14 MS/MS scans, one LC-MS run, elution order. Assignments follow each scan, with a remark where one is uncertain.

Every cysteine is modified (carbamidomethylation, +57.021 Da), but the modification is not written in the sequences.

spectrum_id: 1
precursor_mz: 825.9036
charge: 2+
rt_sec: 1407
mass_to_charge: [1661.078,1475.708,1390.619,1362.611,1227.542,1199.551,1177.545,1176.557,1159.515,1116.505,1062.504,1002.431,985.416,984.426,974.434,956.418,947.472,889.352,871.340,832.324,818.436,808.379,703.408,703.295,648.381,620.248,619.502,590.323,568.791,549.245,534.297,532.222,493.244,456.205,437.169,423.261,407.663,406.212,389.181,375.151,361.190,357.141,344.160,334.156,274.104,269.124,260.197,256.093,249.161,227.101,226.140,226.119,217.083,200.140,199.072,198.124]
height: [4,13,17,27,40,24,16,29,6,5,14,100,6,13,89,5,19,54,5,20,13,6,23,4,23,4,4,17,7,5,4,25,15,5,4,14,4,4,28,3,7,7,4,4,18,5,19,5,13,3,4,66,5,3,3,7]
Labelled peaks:
m/z 260.197: y2 +IK
m/z 423.261: y3 +Y
m/z 648.381: y5 +PQ
m/z 532.222: b4
m/z 703.295: b6 +NG
m/z 832.324: b7 +E
m/z 889.352: b8 +G
m/z 1002.431: b9 +L
m/z 1227.542: b11 +PQ
m/z 1390.619: b12 +Y
m/z 534.297: y4-NH3
m/z 269.124: b2-NH3
m/z 407.663: b7-H2O^2
m/z 871.340: b8-H2O
m/z 984.426: b9-H2O
m/z 985.416: b9-NH3
m/z 974.434: a9
m/z 1199.551: a11
m/z 1362.611: a12
m/z 389.181: int(PQY)
Leading candidate: ERMDNGEGLPQYIK at M+1, probability 99%
Modified residues: none | Formula: C70H112N20O24S | Matched intensity: 58% | Bond coverage: 7 of 13 | Residues whose order the peaks leave open: E1-D4, N5-G6, P10-Q11, I13-K14

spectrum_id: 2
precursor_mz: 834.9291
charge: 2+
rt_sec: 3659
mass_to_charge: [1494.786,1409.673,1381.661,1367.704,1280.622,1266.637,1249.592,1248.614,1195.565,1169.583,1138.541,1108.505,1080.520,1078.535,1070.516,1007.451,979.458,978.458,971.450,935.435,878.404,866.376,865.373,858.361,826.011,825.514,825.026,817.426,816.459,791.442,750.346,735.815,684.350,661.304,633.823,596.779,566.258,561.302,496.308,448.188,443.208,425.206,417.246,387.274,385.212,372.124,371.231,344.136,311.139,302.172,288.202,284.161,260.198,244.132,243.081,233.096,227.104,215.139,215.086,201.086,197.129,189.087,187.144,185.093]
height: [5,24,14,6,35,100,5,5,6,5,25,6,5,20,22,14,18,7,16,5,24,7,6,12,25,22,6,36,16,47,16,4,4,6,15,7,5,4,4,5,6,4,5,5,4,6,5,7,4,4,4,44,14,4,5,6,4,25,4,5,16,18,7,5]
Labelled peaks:
m/z 260.198: y2 +IK
m/z 858.361: y7
m/z 971.450: y8 +I
m/z 1070.516: y9 +V
m/z 1169.583: y10 +V
m/z 1266.637: y11 +P
m/z 633.823: y11^2
m/z 1367.704: y12 +T
m/z 684.350: y12^2
m/z 189.087: b2 +ST
m/z 302.172: b3 +L
m/z 1280.622: b12
m/z 1409.673: b13 +E
m/z 371.231: y3-H2O
m/z 1248.614: y11-H2O
m/z 284.161: b3-H2O
m/z 385.212: b4-H2O
m/z 1381.661: a13
m/z 187.144: int(TL-CO)
m/z 197.129: int(PV)
m/z 215.139: int(TL)
Leading candidate: STLTPVVISNMDEIK, carrying a sodium ion in place of a proton (+21.982 Da) at an undetermined site, probability 90%

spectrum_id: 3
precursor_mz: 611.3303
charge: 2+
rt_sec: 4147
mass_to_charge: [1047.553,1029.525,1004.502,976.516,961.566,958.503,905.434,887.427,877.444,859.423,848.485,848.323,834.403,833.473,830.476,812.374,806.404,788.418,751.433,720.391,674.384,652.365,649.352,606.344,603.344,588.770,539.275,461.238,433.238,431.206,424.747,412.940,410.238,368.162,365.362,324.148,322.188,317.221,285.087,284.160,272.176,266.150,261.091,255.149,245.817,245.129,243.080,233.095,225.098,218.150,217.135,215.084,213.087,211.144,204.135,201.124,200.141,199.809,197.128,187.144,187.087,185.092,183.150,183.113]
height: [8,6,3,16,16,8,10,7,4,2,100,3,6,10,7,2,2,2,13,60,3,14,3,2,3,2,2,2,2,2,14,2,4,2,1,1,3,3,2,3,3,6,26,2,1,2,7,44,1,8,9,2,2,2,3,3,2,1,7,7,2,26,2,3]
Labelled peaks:
m/z 218.150: y2 +AK
m/z 317.221: y3 +V
m/z 539.275: y5 +E[Cation:Na]A
m/z 652.365: y6 +L
m/z 751.433: y7 +V
m/z 848.485: y8 +P
m/z 424.747: y8^2
m/z 961.566: y9 +L
m/z 261.091: b2 +EM
m/z 834.403: b7
m/z 905.434: b8 +A
m/z 1004.502: b9 +V
m/z 200.141: y2-H2O
m/z 201.124: y2-NH3
m/z 830.476: y8-H2O
m/z 243.080: b2-H2O
m/z 887.427: b8-H2O
m/z 233.095: a2
m/z 806.404: a7
m/z 877.444: a8
m/z 976.516: a9
m/z 183.150: int(LP-CO)
m/z 197.128: int(PV)
m/z 211.144: int(LP)
m/z 461.238: int(PVLE[Cation:Na])
Leading candidate: EMLPVLEAVAK plus a sodium ion in place of a proton (+21.982 Da), site not determined, probability 90%

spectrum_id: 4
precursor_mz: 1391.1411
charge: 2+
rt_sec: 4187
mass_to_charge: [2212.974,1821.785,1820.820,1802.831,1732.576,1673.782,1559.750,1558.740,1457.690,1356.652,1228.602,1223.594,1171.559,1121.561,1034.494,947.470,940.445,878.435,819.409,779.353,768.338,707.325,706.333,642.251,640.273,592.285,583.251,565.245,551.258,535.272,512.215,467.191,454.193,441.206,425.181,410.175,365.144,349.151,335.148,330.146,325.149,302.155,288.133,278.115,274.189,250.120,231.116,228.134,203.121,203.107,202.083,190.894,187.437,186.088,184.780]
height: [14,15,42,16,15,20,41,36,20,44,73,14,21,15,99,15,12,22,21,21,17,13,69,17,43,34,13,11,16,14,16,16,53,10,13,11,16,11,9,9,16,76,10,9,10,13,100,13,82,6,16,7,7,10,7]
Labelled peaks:
m/z 274.189: y2 +VR
m/z 535.272: y4 +CT
m/z 592.285: y5 +G
m/z 706.333: y6 +N
m/z 819.409: y7 +I
m/z 947.470: y8 +Q
m/z 1034.494: y9 +S
m/z 1171.559: y10 +H
m/z 1228.602: y11 +G
m/z 1356.652: y12 +Q
m/z 1457.690: y13 +T
m/z 1558.740: y14 +T
m/z 1673.782: y15 +D
m/z 1820.820: y16 +F
m/z 231.116: b2 +MV
m/z 302.155: b3 +A
m/z 1802.831: y16-H2O
m/z 203.121: a2
m/z 186.088: int(QG)
m/z 202.083: int(SN)
m/z 228.134: int(IN)
m/z 250.120: int(NY-CO)
m/z 278.115: int(NY)
m/z 349.151: int(FSN)
m/z 365.144: int(SNY)
m/z 410.175: int(QGHS)
m/z 425.181: int(NYF)
m/z 512.215: int(FSNY)
m/z 1559.750: y14 13C
Leading candidate: MVAFSNYFFDTTQGHSQINGCTVR at M+1, probability 98%
Modified residues: only the fixed ones | Formula: C121H178N34O38S2 | Matched intensity: 70% | Bond coverage: 16 of 23 | Residues whose order the peaks leave open: M1-V2, F4-F8, C21-T22, V23-R24

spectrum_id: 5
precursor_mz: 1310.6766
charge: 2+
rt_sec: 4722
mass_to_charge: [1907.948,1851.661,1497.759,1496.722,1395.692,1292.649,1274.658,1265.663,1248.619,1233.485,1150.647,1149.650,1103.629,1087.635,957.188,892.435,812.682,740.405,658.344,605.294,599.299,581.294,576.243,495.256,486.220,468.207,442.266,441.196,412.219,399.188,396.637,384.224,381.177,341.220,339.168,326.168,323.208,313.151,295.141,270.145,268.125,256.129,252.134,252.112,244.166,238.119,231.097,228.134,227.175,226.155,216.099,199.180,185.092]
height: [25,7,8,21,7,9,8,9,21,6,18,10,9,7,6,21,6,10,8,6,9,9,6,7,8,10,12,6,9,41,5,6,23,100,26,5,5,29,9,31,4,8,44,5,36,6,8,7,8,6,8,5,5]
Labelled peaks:
m/z 244.166: y2 +PK
m/z 341.220: y3 +P
m/z 442.266: y4 +T
m/z 658.344: y6 +SE
m/z 892.435: y8 +SF
m/z 1248.619: y11 +ENL
m/z 1395.692: y12 +F
m/z 1496.722: y13 +T
m/z 1907.948: y17
m/z 227.175: b2 +IL
m/z 226.155: y2-H2O
m/z 323.208: y3-H2O
m/z 199.180: a2
m/z 238.119: int(SPA-H2O)
m/z 252.134: int(PAT-H2O)
m/z 256.129: int(SPA)
m/z 270.145: int(PAT)
m/z 295.141: int(PSQ-H2O)
m/z 313.151: int(PSQ)
m/z 399.188: int(PATE)
m/z 412.219: int(PSQV)
Leading candidate: ILSPATEPSQVTFENLSFSETPPK at M+1, probability 90%
Modified residues: none | Formula: C118H183N27O40 | Matched intensity: 62% | Bond coverage: 10 of 23 | Residues whose order the peaks leave open: S3-E7, P8-V11, E14-L16, S17-F18, S19-E20, P23-K24

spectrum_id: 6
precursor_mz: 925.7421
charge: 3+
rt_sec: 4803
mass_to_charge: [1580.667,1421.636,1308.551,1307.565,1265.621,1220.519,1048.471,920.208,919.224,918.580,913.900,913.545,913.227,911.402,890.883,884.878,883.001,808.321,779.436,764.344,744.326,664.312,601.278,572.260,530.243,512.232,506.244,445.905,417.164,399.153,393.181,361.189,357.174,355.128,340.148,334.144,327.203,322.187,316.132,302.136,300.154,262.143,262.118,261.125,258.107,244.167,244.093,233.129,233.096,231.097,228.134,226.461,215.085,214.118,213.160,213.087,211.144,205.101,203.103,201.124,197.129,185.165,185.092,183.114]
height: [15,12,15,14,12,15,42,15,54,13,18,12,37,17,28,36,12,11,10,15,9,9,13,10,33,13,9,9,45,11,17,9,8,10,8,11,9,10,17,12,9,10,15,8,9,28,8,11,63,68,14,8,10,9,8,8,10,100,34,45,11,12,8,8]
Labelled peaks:
m/z 262.143: y2 +DK
m/z 393.181: y3 +M
m/z 530.243: y4 +H
m/z 601.278: y5 +A
m/z 764.344: y6 +Y
m/z 1048.471: y8 +HF
m/z 1220.519: y10 +GD
m/z 1580.667: y13 +CLS
m/z 233.096: b2 +TM
m/z 334.144: b3 +T
m/z 512.232: y4-H2O
m/z 890.883: y15-H2O^2
m/z 215.085: b2-H2O
m/z 316.132: b3-H2O
m/z 744.326: b7-H2O
m/z 205.101: a2
m/z 300.154: int(ADI)
m/z 302.136: int(TEA)
m/z 327.203: int(IVN)
m/z 361.189: int(VNF)
m/z 417.164: int(TEAD)
Leading candidate: TMTEADIVNFACLSGDHFYAHMDK at M+2, probability 95%
Modified residues: only the fixed ones | Formula: C120H177N31O39S3 | Matched intensity: 42% | Bond coverage: 10 of 23 | Residues whose order the peaks leave open: T1-M2, E4-A11, C12-S14, G15-D16, H17-F18, D23-K24

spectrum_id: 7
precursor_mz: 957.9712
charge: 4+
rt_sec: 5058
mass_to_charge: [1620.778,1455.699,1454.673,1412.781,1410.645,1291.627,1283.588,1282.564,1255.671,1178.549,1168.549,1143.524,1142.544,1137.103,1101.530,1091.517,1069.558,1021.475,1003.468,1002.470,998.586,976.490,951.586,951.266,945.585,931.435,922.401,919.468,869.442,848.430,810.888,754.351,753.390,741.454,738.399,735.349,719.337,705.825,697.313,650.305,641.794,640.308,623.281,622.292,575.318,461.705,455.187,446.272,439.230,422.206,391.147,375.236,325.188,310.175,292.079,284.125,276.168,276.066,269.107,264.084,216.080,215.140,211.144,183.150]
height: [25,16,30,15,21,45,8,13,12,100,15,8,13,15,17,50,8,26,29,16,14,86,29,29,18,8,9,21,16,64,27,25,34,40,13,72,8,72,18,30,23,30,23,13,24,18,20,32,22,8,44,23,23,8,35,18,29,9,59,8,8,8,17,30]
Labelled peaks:
m/z 276.168: y2 +TR
m/z 375.236: y3 +V
m/z 446.272: y4 +A
m/z 575.318: y5 +E
m/z 735.349: y6 +C
m/z 848.430: y7 +L
m/z 919.468: y8 +A
m/z 976.490: y9 +G
m/z 1091.517: y10 +D
m/z 1178.549: y11 +S
m/z 1291.627: y12 +L
m/z 269.107: b2 +MH
m/z 455.187: b3 +W
m/z 922.401: b7
m/z 461.705: b7^2
m/z 1021.475: b8 +V
m/z 1168.549: b9 +F
m/z 641.794: b10^2 +N
m/z 1410.645: b11 +Q
m/z 705.825: b11^2
m/z 754.351: b12^2 +P
m/z 1620.778: b13 +I
m/z 810.888: b13^2
m/z 719.337: y13-NH3^2
m/z 1003.468: b8-H2O
m/z 697.313: b11-NH3^2
m/z 183.150: int(PI-CO)
m/z 211.144: int(PI)
m/z 325.188: int(PLN)
m/z 439.230: int(THTV)
m/z 640.308: int(PLNNSN)
Leading candidate: MHWQTHTVFNQPIPLNNSNLYLSDGALCEAVTR at M+2, probability 90%
Modified residues: only the fixed ones | Formula: C168H256N48O51S2 | Matched intensity: 64% | Bond coverage: 20 of 32 | Residues whose order the peaks leave open: M1-H2, Q4-T7, P14-Y21, T32-R33

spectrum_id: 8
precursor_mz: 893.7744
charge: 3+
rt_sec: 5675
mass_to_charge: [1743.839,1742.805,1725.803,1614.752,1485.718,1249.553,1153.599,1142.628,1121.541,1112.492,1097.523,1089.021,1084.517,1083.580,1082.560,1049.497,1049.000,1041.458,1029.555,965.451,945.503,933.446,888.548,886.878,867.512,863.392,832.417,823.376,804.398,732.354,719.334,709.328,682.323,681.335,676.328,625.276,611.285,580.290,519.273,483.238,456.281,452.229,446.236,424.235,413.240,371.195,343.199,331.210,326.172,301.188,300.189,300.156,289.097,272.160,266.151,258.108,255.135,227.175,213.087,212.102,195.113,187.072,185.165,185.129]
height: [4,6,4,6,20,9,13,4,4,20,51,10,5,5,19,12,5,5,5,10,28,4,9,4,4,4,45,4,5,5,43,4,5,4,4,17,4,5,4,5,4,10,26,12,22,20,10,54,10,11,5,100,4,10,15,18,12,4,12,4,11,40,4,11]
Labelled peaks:
m/z 331.210: y3 +VGR
m/z 446.236: y4 +D
m/z 719.334: y7 +GTD
m/z 832.417: y8 +L
m/z 945.503: y9 +L
m/z 1082.560: y10 +H
m/z 1153.599: y11 +A
m/z 1485.718: y15
m/z 1614.752: y16 +E
m/z 1742.805: y17 +Q
m/z 1049.000: y20^2 +PAW
m/z 1097.523: y21^2 +P
m/z 187.072: b2 +DA
m/z 300.156: b3 +L
m/z 413.240: b4 +L
m/z 1725.803: y17-NH3
m/z 863.392: y17-NH3^2
m/z 272.160: a3
m/z 185.129: int(AL)
m/z 195.113: int(PP)
m/z 227.175: int(LL)
m/z 258.108: int(QE)
m/z 266.151: int(APP)
m/z 452.229: int(PPAW)
m/z 483.238: int(PAWQ)
m/z 580.290: int(PPAWQ)
m/z 709.328: int(PPAWQE)
m/z 1049.497: y20^2 13C
Leading candidate: DALLAPPAWQEGGSMAHLLGTDDVGR at M+2, probability 99%
Modified residues: none | Formula: C116H181N33O38S | Matched intensity: 69% | Bond coverage: 15 of 25 | Residues whose order the peaks leave open: D1-A2, P7-W9, G12-M15, G20-D22, V24-R26

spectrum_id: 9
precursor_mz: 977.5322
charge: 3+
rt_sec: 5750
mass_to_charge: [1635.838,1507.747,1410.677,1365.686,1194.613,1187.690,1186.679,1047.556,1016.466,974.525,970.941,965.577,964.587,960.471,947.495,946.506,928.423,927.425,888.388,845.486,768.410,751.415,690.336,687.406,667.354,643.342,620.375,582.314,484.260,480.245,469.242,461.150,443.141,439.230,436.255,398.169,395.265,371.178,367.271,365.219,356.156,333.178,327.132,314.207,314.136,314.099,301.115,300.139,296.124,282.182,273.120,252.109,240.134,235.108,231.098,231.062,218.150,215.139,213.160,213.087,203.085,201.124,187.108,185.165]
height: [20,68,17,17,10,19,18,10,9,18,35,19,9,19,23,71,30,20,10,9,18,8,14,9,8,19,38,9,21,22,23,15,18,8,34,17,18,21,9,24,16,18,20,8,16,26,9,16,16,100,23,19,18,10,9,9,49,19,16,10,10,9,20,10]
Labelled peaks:
m/z 218.150: y2 +AK
m/z 365.219: y3 +F
m/z 436.255: y4 +A
m/z 620.375: y6 +AI
m/z 946.506: y9 +PNN[Deamidated]
m/z 1047.556: y10 +T
m/z 1194.613: y11 +F
m/z 1410.677: y13 +SE
m/z 1507.747: y14 +P
m/z 1635.838: y15 +K
m/z 203.085: b2 +MA
m/z 300.139: b3 +P
m/z 371.178: b4 +A
m/z 484.260: b5 +L
m/z 201.124: y2-NH3
m/z 240.134: int(APA)
m/z 273.120: int(TGN)
m/z 282.182: int(PAL)
m/z 296.124: int(PSE-H2O)
m/z 301.115: int(NN[Deamidated]A)
m/z 314.136: int(PSE)
m/z 314.207: int(TIV)
m/z 327.132: int(PNN[Deamidated])
m/z 395.265: int(PALL)
m/z 398.169: int(PNN[Deamidated]A)
Leading candidate: MAPALLTGNTIVIKPSEFTPNN[Deamidated]AIAFAK, probability 75%; alternatively MAPALLTGNTIVIKPSEFTPN[Deamidated]NAIAFAK, probability 20%
The peaks do not settle the modification site.

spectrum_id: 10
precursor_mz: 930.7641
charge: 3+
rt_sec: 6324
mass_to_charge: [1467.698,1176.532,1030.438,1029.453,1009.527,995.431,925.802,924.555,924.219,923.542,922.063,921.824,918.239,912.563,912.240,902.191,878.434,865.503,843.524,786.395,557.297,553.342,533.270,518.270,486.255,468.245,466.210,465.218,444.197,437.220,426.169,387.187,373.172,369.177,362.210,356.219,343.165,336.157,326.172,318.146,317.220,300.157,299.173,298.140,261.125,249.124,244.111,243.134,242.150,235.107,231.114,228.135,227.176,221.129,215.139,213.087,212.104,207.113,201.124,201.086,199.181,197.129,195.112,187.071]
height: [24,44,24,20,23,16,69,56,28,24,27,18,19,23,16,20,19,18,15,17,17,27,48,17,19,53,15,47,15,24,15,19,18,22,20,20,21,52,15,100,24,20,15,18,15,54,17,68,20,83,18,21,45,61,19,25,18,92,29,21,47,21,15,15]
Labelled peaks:
m/z 317.220: y3 +AVK
m/z 553.342: y5 +HV
m/z 1029.453: y9
m/z 1176.532: y10 +F
m/z 235.107: b2 +AY
m/z 336.157: b3 +T
m/z 326.172: y6-NH3^2
m/z 995.431: y18-NH3^2
m/z 318.146: b3-H2O
m/z 465.218: b4-H2O
m/z 207.113: a2
m/z 362.210: int(TFI)
Leading candidate: AYTFIWGM[Oxidation]VGENQVFDDMDHVAVK at M+2, probability 75%; alternatively AYTFIWGM[Oxidation]VGEN[Deamidated]QVFDDMDHVAVK at M+1, probability 10%; alternatively something unlisted, probability 15%
Either deamidation, or the instrument picked a heavier isotope.

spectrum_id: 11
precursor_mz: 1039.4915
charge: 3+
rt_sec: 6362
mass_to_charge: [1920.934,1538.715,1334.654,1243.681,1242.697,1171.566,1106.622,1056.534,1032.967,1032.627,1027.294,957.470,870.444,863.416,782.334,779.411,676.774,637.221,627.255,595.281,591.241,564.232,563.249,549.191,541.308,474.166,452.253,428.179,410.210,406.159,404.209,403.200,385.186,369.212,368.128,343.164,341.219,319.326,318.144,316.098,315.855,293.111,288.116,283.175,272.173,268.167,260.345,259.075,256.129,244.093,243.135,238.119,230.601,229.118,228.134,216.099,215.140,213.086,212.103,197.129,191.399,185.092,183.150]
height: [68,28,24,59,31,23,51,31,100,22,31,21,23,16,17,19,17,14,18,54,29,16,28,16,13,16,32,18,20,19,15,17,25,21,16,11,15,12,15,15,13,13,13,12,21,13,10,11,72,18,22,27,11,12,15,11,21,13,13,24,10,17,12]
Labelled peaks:
m/z 595.281: y5
m/z 870.444: y7 +FK
m/z 957.470: y8 +S
m/z 1056.534: y9 +V
m/z 1171.566: y10 +D
m/z 1538.715: y13 +GFY
m/z 1920.934: y16 +PVW
m/z 288.116: b3 +TGE
m/z 474.166: b5-H2O
m/z 591.241: b6-CH4SO
m/z 637.221: b6-H2O
m/z 238.119: int(PSA-H2O)
m/z 256.129: int(PSA)
m/z 318.144: int(GYP)
m/z 368.128: int(M[Oxidation]GY)
m/z 369.212: int(PSAL)
Leading candidate: TGEM[Oxidation]GYPSALTAPVWGFYDVSFKGESFR at M+1, probability 90%
Modified residues: oxidation on M4 | Formula: C144H203N33O43S | Matched intensity: 33% | Bond coverage: 8 of 27 | Residues whose order the peaks leave open: T1-E3, M4-A12, P13-W15, G16-Y18, F22-K23, G24-R28

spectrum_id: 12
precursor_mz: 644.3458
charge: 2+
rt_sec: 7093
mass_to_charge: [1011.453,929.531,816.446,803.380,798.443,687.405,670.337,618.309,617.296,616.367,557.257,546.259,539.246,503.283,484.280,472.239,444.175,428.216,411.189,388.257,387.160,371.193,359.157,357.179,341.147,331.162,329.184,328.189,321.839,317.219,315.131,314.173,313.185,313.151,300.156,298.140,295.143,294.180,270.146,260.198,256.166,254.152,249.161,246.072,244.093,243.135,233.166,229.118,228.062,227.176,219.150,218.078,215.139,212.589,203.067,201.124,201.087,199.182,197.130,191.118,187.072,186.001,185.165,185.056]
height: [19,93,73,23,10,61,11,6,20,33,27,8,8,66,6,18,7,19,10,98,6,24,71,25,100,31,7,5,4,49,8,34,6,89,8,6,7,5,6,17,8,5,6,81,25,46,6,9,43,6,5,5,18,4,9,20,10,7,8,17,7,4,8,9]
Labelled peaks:
m/z 260.198: y2 +IK
m/z 317.219: y3 +G
m/z 388.257: y4 +A
m/z 503.283: y5 +D
m/z 616.367: y6 +I
m/z 687.405: y7 +A
m/z 816.446: y8 +E
m/z 929.531: y9 +L
m/z 246.072: b2 +[Carbamyl]-DS
m/z 359.157: b3 +I
m/z 472.239: b4 +L
m/z 798.443: y8-H2O
m/z 228.062: b2-H2O
m/z 341.147: b3-H2O
m/z 218.078: a2
m/z 331.162: a3
m/z 187.072: int(DA)
m/z 199.182: int(IL-CO)
m/z 201.087: int(EA)
m/z 201.124: int(SI)
m/z 215.139: int(LE-CO)
m/z 227.176: int(IL)
m/z 229.118: int(ID)
m/z 243.135: int(LE)
m/z 244.093: int(DAG)
m/z 300.156: int(AID)
m/z 314.173: int(LEA)
m/z 357.179: int(IDAG)
m/z 371.193: int(AIDA)
Leading candidate: [Carbamyl]-DSILEAIDAGIK, probability 90%
Modified residues: carbamylation on the N-terminus | Formula: C55H94N14O21 | Matched intensity: 73% | Bond coverage: 9 of 11 | Residues whose order the peaks leave open: D1-S2, I11-K12

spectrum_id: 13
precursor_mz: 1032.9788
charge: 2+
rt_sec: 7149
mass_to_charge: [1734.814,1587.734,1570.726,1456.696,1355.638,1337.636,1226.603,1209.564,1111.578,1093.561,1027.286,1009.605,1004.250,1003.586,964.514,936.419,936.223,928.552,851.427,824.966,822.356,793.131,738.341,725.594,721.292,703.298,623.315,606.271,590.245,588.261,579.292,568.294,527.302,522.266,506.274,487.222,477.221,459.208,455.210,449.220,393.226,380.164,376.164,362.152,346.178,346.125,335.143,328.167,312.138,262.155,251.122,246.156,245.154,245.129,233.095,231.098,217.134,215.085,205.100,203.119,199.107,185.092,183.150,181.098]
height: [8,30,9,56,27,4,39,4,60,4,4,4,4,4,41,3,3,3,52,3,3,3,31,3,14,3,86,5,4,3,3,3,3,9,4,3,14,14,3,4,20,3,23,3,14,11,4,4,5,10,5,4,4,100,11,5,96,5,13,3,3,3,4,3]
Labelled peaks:
m/z 246.156: y2 +AR
m/z 393.226: y3 +F
m/z 522.266: y4 +E
m/z 623.315: y5 +T
m/z 738.341: y6 +D
m/z 851.427: y7 +L
m/z 964.514: y8 +L
m/z 1111.578: y9 +F
m/z 1226.603: y10 +D
m/z 1355.638: y11 +E
m/z 1456.696: y12 +T
m/z 1587.734: y13 +M
m/z 1734.814: y14 +F
m/z 233.095: b2 +MT
m/z 477.221: b4 +PF
m/z 1093.561: y9-H2O
m/z 1337.636: y11-H2O
m/z 215.085: b2-H2O
m/z 312.138: b3-H2O
m/z 459.208: b4-H2O
m/z 590.245: b5-H2O
m/z 205.100: a2
m/z 449.220: a4
m/z 181.098: int(TP-H2O)
m/z 199.107: int(TP)
m/z 217.134: int(PF-CO)
m/z 231.098: int(TE)
m/z 245.129: int(PF)
m/z 328.167: int(TPF-H2O)
m/z 346.125: int(TED)
m/z 346.178: int(TPF)
m/z 362.152: int(FMT-H2O)
m/z 380.164: int(FMT)
Leading candidate: MTPFMTEDFLLDTEFAR at M+1, probability 99%
Modified residues: none | Formula: C93H138N20O29S2 | Matched intensity: 84% | Bond coverage: 14 of 16 | Residues whose order the peaks leave open: M1-T2, A16-R17

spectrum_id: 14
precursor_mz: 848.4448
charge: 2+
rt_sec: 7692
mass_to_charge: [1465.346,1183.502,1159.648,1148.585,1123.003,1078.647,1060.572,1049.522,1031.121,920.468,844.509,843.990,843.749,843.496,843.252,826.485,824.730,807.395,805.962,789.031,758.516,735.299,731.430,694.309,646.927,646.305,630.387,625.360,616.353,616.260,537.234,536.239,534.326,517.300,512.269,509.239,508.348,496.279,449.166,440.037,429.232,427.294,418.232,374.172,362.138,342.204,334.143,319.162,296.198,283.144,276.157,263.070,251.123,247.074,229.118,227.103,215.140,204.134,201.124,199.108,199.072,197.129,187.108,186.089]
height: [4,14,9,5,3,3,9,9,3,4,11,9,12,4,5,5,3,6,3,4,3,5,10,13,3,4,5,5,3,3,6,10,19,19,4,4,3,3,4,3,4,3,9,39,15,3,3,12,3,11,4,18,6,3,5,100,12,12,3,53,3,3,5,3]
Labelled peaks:
m/z 204.134: y2 +GK
m/z 319.162: y3 +D
m/z 418.232: y4 +V
m/z 517.300: y5 +V
m/z 630.387: y6 +I
m/z 731.430: y7 +T
m/z 844.509: y8 +L
m/z 1159.648: y11 +SEV
m/z 227.103: b2 +[Delta:H(2)C(2)]-AE
m/z 374.172: b3 +F
m/z 537.234: b4 +Y
m/z 187.108: y2-NH3
m/z 735.299: b6-H2O
m/z 199.108: a2
m/z 509.239: a4
m/z 197.129: int(LT-H2O)
m/z 201.124: int(EV-CO)
m/z 215.140: int(LT)
m/z 229.118: int(EV)
m/z 342.204: int(EVL)
m/z 427.294: int(VLTI)
m/z 429.232: int(SEVL)
Leading candidate: [Delta:H(2)C(2)]-AEFYSEVLTIVVDGK, probability 90%
Modified residues: an acetaldehyde adduct on the N-terminus | Matched intensity: 57% | Bond coverage: 10 of 14 | Residues whose order the peaks leave open: A1-E2, S5-V7, G14-K15

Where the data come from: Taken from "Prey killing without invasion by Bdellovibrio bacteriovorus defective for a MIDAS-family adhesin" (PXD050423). Recorded for this sample: organism: Escherichia coli prey with Bdellovibrio bacteriovorus predator; strain: B. bacteriovorus HD100 Δbd0875 on E. coli S17-1; material: empty bdelloplasts enriched by Percoll gradient; genotype: predator deletion of bd0875 (MIDAS adhesin). The protease here was trypsin. Fragmentation: HCD; instrument: Q Exactive.